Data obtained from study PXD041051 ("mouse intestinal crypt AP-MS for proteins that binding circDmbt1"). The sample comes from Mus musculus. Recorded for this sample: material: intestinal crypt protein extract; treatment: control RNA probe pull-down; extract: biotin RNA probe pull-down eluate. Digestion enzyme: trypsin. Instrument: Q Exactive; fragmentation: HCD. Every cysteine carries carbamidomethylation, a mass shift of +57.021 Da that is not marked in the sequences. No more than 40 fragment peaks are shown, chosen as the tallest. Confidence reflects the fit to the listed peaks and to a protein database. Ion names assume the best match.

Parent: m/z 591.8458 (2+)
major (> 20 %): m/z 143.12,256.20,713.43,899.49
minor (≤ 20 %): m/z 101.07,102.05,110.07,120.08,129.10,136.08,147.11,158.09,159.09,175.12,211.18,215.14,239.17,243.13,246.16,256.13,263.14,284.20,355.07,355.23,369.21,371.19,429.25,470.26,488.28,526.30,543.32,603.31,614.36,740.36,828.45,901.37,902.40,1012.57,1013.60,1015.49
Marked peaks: [(143.12, "a2"), (899.49, "y8"), (256.20, "a3"), (828.45, "y7"), (129.10, "y1-H2O"), (284.20, "b3"), (1012.57, "y9"), (120.08, "imm. F"), (355.23, "b4"), (147.11, "y1")]
Peptide matches:
#1 AVLAATSKFFK (95%)
Modified residues: none
Chemical formula: C57H91N13O14
Monoisotopic mass: 1181.6808 Da
Error: -3.2 ppm
Matched intensity: 62%
Protein's organism: Mus musculus
Precursor neutral mass: 1181.677 Da
Order taken from the database: A1-V2, A5-F10